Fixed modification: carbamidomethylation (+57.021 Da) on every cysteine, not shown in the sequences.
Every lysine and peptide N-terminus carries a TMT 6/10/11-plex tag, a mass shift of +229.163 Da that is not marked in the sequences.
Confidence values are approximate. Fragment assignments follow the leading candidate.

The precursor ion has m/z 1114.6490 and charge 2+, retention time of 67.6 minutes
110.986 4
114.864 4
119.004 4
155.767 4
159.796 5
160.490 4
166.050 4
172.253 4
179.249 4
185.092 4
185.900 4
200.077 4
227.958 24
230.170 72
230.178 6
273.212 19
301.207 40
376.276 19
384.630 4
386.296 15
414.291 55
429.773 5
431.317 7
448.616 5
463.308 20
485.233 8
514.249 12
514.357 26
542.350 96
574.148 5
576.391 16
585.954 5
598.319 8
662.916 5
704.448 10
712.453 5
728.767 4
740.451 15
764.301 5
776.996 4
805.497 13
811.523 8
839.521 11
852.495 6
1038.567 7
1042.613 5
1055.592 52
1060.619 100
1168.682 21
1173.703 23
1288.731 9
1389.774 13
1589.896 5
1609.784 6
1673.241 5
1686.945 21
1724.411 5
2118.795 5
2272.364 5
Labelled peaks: 376.276 y1 +K | 463.308 y2 +S | 576.391 y3 +L | 704.448 y4 +Q | 805.497 y5 +T | 1060.619 y8 +PSA | 1173.703 y9 +I | 1288.731 y10 +D | 1389.774 y11 +T | 1589.896 y13 +TV | 1686.945 y14 +P | 301.207 b1 +A | 414.291 b2 +L | 542.350 b3 +Q | 740.451 b5 +PT | 839.521 b6 +V | 1055.592 b8 +TD | 1168.682 b9 +I | 1042.613 y8-18 | 1038.567 b8-17 | 273.212 a1 | 386.296 a2 | 514.357 a3 | 712.453 a5 | 811.523 a6 | 185.092 internal-PS | 485.233 internal-PSATQ | 514.249 internal-PTVTD | 598.319 internal-PSATQL | 230.170 tag ion
Call: ALQPTVTDIPSATQLSK - 99%
PTMs: only the fixed ones; Calculated monoisotopic mass: 2227.2829 Da; Error: +0.2 ppm; Explained intensity: 82%; Bond coverage: 14 of 16; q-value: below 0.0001; Precursor neutral mass: 2227.283 Da; Order not shown by the fragments: P10-A12

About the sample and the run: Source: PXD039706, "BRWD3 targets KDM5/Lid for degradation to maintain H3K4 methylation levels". The sample derives from Drosophila melanogaster. Sample conditions: material: embryos; time: 18-24 h after egg laying; extract: anti-HA immunoprecipitation; mixed conditions: BRWD3-HA IP and Oregon-R control IP, 3 replicates each. The peptides come from proteins digested with trypsin. Which instrument and fragmentation? Orbitrap Fusion and HCD.